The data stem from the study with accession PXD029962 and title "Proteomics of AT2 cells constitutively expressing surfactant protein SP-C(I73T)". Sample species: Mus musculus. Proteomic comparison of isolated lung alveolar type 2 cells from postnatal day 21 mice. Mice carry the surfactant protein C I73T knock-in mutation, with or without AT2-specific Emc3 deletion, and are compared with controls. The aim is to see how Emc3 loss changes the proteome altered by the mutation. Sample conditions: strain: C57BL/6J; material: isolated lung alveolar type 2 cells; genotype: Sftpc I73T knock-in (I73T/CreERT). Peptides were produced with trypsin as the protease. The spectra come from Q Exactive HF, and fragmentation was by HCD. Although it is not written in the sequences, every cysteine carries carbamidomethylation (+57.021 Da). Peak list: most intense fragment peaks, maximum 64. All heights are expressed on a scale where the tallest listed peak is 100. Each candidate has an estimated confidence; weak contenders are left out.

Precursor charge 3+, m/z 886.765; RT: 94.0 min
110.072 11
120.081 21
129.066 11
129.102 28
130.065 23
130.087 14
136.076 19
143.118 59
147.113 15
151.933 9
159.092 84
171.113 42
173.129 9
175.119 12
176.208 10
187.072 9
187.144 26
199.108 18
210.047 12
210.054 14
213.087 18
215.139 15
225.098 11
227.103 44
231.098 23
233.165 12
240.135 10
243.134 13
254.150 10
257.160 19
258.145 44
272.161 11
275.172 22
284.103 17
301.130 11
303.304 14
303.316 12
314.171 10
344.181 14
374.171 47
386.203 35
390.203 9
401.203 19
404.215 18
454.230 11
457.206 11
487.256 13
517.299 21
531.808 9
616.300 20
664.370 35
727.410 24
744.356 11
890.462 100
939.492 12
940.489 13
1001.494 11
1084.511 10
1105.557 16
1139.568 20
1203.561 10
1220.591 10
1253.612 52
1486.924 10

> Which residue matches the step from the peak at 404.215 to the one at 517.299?
The two peaks differ by 113.084; this matches leucine or isoleucine (L/I), residue mass 113.084.

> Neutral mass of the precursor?
2657.273 Da, obtained as 3 × (m/z − 1.00728).

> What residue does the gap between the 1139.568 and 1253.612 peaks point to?
Measured gap 114.044 versus residue mass 114.043: a match to asparagine (N).

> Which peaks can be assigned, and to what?
* 147.11 = y1 +K
* 275.17 = y2 +Q
* 404.22 = y3 +E
* 517.30 = y4 +L
* 664.37 = y5 +F
* 890.46 = y7 +PE
* 1105.56 = y9 +SQ
* 171.11 = b2 +AV
* 272.16 = b3 +T
* 401.20 = b4 +E
* 727.41 = b7 +LGR
* 939.49 = b9 +PD
* 1139.57 = b11 +AE
* 1253.61 = b12 +N
* 129.10 = y1-H2O
* 130.09 = y1-NH3
* 257.16 = y2-H2O
* 258.15 = y2-NH3
* 386.20 = y3-H2O
* 1001.49 = y8-NH3
* 254.15 = b3-H2O
* 143.12 = a2
* 187.07 = int. DA
* 199.11 = int. PE-CO
* 213.09 = int. PD
* 215.14 = int. EL-CO
* 227.10 = int. PE
* 231.10 = int. TE
* 243.13 = int. EL
* 301.13 = int. NW
* 344.18 = int. TEL
* 374.17 = int. PEF
* 390.20 = int. EFL
* 487.26 = int. PEFL
* 616.30 = int. PEFLE
* 744.36 = int. PEFLEQ
* 120.08 = imm. F
* 159.09 = imm. W
* 940.49 = b9 iso1

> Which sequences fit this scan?
  AVTELGRPDAENWNSQPEFLEQK (confident)